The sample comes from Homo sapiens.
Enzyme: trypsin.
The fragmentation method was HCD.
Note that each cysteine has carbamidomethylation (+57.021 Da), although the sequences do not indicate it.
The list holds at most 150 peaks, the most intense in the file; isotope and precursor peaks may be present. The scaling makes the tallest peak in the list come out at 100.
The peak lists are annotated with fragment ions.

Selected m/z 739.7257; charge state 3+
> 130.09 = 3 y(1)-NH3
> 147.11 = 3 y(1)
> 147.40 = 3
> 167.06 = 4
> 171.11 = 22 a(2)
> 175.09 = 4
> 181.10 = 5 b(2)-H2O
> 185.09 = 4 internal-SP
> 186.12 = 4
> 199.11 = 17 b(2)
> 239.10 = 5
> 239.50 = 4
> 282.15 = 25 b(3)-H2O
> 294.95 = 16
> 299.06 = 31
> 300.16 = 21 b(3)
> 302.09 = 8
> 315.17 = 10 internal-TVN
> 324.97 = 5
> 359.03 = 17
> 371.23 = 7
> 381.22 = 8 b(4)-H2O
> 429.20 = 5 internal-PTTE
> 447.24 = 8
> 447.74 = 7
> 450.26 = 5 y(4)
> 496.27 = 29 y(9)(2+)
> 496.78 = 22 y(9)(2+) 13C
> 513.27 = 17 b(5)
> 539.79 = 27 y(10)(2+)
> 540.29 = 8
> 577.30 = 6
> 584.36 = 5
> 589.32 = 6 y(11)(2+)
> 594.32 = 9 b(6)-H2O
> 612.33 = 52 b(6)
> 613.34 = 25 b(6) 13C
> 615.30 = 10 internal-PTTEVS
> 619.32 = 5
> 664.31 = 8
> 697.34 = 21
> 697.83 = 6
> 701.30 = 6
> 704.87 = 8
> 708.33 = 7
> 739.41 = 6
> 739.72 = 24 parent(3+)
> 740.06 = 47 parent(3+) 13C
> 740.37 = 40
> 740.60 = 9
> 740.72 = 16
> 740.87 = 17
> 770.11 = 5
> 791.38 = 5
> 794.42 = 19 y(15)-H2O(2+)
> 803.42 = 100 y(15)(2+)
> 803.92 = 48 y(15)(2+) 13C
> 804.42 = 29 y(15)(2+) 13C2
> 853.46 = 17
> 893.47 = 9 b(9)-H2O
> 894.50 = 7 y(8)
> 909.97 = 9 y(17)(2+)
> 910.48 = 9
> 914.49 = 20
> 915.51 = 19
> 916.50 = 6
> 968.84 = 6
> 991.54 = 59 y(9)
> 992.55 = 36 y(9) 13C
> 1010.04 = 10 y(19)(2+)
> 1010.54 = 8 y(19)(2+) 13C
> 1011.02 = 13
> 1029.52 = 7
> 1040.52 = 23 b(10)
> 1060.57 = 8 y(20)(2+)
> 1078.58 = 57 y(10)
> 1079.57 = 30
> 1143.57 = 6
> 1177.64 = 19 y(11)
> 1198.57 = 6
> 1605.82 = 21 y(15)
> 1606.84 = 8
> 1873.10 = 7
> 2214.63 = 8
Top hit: PTTVNVPTTEVSPTSQKTTTK (confidence 0.99)
Modifications: none
Calculated monoisotopic mass: 2216.1536 Da
Mass error: +0.7 ppm
Backbone bonds with an ion: 12 of 20
Protein: Complement decay-accelerating factor (CD55, P08174)
Precursor neutral mass: 2216.155 Da
Stretches of unproven order: P7-E10, T14-K17